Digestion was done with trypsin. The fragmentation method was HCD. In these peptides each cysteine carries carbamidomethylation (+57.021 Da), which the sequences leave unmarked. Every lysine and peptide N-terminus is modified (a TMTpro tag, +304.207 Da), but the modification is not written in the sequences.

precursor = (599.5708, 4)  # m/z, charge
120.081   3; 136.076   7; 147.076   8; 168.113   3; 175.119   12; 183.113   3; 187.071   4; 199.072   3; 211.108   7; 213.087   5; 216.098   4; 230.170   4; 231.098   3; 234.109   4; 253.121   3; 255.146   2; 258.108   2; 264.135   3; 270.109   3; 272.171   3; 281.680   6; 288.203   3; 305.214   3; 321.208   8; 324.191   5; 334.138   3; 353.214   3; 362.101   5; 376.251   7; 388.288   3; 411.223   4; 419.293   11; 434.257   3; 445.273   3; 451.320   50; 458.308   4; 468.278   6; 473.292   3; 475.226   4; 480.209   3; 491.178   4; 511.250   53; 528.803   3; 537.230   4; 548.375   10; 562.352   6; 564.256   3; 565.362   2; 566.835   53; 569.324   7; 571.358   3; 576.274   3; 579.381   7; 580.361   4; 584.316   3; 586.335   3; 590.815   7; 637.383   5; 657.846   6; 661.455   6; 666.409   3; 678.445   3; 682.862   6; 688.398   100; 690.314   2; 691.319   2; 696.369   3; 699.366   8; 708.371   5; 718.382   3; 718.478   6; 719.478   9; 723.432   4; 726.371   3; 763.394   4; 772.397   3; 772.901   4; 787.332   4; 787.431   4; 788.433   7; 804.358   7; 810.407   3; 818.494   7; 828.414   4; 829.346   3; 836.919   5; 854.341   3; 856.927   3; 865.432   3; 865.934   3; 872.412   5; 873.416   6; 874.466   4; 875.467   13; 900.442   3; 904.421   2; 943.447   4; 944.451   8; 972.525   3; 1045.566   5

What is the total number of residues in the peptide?
It contains 16 residues.

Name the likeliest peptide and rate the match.
1. ELGTLHTEETQEGSQK - 99%

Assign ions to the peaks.
y2-NH3(2+)	281.680
cleaved tag	305.214
y4-H2O(2+)	353.214
b1	434.257
y1	451.320
b7(2+)	528.803
y2-NH3	562.352
y2	579.381
b8-H2O(2+)	584.316
b9(2+)	657.846
y3	666.409
b10-H2O(2+)	699.366
b10(2+)	708.371
y4	723.432
b11-H2O(2+)	763.394
b11(2+)	772.397
b11(2+) iso1	772.901
b5	818.494
b12-NH3(2+)	828.414
b12(2+)	836.919
b13(2+)	865.432
b13(2+) iso1	865.934
b14-NH3(2+)	900.442

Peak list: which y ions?
y1, y2, y3 and y4.